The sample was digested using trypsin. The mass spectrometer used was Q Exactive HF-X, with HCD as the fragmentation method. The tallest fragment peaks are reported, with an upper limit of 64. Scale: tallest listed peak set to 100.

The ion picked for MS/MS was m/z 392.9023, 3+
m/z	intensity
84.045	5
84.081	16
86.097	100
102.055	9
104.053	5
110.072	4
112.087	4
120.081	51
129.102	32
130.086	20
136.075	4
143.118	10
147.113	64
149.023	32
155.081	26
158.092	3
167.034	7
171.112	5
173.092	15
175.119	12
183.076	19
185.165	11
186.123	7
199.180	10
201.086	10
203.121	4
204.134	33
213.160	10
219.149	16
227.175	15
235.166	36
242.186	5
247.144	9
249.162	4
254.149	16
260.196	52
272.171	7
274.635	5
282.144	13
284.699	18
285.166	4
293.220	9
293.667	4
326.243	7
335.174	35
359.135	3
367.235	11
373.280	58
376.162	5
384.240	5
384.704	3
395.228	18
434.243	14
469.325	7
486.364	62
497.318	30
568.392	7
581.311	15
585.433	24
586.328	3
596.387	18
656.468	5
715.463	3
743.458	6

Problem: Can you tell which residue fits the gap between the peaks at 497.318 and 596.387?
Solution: The observed gap, 99.069, agrees with the residue mass of valine (V), 99.068.

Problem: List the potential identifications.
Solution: AGRVLVFVMGK (high)

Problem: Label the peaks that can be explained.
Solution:
84.08  imm. K-NH3
86.10  imm. L/I
104.05  imm. M
112.09  imm. R-NH3
120.08  imm. F
129.10  y1-H2O
130.09  y1-NH3
147.11  y1
186.12  y2-H2O
204.13  y2
249.16  b5++
285.17  b3
335.17  y3
434.24  y4
469.33  a5
497.32  b5
568.39  a6
581.31  y5
596.39  b6
715.46  a7
743.46  b7

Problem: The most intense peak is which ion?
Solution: Peak m/z 86.097 -> imm. L/I: the immonium ion of leucine or isoleucine.